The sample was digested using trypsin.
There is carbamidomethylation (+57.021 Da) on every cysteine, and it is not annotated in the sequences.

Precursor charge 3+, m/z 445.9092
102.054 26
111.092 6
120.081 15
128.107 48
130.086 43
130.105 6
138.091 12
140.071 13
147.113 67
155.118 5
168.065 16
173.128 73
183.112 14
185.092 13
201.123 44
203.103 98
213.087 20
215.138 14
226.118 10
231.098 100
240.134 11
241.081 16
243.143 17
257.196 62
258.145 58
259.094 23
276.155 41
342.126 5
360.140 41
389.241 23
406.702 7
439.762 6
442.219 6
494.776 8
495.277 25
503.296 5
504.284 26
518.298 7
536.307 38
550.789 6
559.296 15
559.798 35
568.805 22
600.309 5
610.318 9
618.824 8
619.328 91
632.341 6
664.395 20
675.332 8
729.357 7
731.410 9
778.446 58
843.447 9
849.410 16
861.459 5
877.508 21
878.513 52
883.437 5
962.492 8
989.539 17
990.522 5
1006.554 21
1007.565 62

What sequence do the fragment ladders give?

Charge 3+ and m/z 445.9092 put the neutral mass of the precursor at 1334.706 Da.

y ions in order from the C-terminus, measured from water plus a proton (19.018):
y1 147.113: +128.095 = K
y2 276.155: +129.042 = E
y3 389.241: +113.086 = L/I
y4 536.307: +147.066 = F
y5 664.395: +128.088 = K
y6 778.446: +114.051 = N
y7 877.508: +99.062 = V
y8 1006.554: +129.046 = E
Last y -> MH+ (whole peptide): 329.16 = a gap that this step does not resolve

Result: [329.16 Da]EVNKFLEK, incomplete where a mass is shown. Any L could be I.

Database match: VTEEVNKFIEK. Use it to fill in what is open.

329.16 Da is VTE, whose residues add up to 329.159.
The peptide's calculated mass is 1334.708 Da.

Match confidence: firm
Ions assigned: TE internal 231.10, TE-CO internal 203.10, a2 173.13, y1 147.11, y6 778.45, y2-H2O 258.15, b2 201.12, y1-NH3 130.09, TEE internal 360.14, y2 276.16, y4 536.31, immonium E 102.05, EE internal 259.09, y3 389.24, y7 877.51, y8 1006.55, y5 664.40, TE-H2O internal 213.09, NK internal 243.14, y8-NH3 989.54, EE-H2O internal 241.08, y9-H2O^2 559.30, immonium F 120.08, b2-H2O 183.11, y10-NH3^2 610.32, y10^2 618.82, y8-H2O^2 494.78, y4-H2O 518.30, TEE-H2O internal 342.13, NKFI internal 503.30